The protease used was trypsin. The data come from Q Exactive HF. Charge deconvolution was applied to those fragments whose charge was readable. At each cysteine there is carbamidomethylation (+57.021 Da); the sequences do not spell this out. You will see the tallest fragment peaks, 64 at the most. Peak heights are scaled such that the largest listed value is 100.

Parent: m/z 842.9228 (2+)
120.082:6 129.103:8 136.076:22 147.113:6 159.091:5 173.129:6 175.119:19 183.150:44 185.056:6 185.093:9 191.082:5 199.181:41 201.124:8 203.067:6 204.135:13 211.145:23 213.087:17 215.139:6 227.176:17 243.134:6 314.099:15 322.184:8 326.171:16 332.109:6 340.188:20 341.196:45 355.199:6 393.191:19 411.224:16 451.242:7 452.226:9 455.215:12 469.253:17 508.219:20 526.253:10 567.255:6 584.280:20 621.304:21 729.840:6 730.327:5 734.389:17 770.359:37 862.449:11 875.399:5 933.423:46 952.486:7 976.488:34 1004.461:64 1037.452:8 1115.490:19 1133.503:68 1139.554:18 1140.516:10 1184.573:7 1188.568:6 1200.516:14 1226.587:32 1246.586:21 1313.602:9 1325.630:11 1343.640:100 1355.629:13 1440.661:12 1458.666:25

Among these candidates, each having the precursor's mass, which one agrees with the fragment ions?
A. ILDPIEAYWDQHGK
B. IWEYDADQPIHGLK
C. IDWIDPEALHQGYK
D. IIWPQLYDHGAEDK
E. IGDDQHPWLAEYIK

ILDPIEAYWDQHGK, choice A. The matched b and y ions number 15 for A, 1 for B, 1 for C, 4 for D and 1 for E.

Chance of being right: 99%
What each peak is: 129.103 = y1-H2O, 136.076 = imm Y, 147.113 = y1, 159.091 = imm W, 183.150 = int(PI-CO), 185.093 = int(DP-CO), 199.181 = a2, 204.135 = y2, 211.145 = int(PI), 213.087 = int(DP), 215.139 = int(IE-CO), 227.176 = b2, 243.134 = int(IE), 326.171 = int(LDP), 340.188 = int(PIE), 341.196 = y3, 411.224 = int(PIEA), 451.242 = y4-H2O, 452.226 = y4-NH3, 455.215 = int(DPIE), 469.253 = y4, 567.255 = y9++, 584.280 = y5, 729.840 = y12++, 770.359 = y6, 933.423 = y7, 1004.461 = y8, 1115.490 = y9-H2O, 1133.503 = y9, 1246.586 = y10, 1325.630 = y11-H2O, 1343.640 = y11, 1440.661 = y12-H2O, 1458.666 = y12